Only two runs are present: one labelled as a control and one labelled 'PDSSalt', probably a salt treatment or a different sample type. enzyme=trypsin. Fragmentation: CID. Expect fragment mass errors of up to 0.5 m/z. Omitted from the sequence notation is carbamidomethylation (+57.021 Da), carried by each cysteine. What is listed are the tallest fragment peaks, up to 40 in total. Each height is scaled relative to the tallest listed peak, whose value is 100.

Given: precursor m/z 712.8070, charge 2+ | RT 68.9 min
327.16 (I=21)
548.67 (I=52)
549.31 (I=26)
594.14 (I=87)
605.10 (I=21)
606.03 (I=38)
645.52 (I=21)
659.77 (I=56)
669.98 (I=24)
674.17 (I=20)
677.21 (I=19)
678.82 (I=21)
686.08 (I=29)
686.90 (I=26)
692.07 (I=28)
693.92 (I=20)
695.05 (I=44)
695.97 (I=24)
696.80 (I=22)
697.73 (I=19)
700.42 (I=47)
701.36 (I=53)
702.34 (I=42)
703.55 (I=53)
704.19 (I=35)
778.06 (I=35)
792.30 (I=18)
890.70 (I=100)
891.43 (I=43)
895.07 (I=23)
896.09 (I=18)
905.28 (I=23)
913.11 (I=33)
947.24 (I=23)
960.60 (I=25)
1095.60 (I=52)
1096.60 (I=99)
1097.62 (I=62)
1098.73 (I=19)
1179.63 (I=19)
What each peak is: 703.55 parent-H2O++ | 606.03 y6 | 686.08 b6-H2O | 905.28 y9 | 605.10 a5 | 792.30 y8
Top candidate: DWFALADSDGDGR (0.90)
Explained intensity: 13%
Backbone bonds with an ion: 3 of 12
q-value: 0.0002
Measured neutral mass: 1423.599 Da